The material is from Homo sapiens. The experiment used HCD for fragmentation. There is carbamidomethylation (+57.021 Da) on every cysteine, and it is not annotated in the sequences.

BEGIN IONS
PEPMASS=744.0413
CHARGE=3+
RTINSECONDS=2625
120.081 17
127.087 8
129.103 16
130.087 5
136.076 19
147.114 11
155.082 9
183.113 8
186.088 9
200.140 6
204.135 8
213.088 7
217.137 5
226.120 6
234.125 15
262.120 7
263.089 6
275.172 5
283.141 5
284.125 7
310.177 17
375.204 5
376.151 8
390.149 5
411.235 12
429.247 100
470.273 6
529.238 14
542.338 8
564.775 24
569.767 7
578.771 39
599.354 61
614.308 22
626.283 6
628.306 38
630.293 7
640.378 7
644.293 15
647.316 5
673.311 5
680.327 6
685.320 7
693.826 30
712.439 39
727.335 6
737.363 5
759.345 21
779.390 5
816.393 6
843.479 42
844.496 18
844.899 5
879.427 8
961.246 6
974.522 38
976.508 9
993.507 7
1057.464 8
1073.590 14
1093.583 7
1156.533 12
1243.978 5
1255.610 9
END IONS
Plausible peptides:
1. (ac)-PEEKKDCEVVMMIGLPGAGK (prob. 90%)
Modified residues: acetylation on the N-terminus
Elemental formula: C95H160N24O31S3
Monoisotopic mass: 2229.0843 Da
Error: +7.9 ppm
Intensity explained: 42%
From protein: Heterogeneous nuclear ribonucleoprotein U (HNRNPU, Q00839)
Location: 491-510
Observed mass: 2229.102 Da
Peak labels: 429.247 = y(5) | 599.354 = y(7) | 843.479 = y(9) | 712.439 = y(8) | 974.522 = y(10) | 129.103 = y(1)-H2O | 1073.590 = y(11) | 147.114 = y(1) | 186.088 = int. GAG | 542.338 = y(6) | 204.135 = y(2) | 685.320 = b(11)-H2O++ | 226.120 = int. PGA | 844.899 = b(14)++ | 283.141 = int. PGAG | 275.172 = y(3) | 130.087 = y(1)-NH3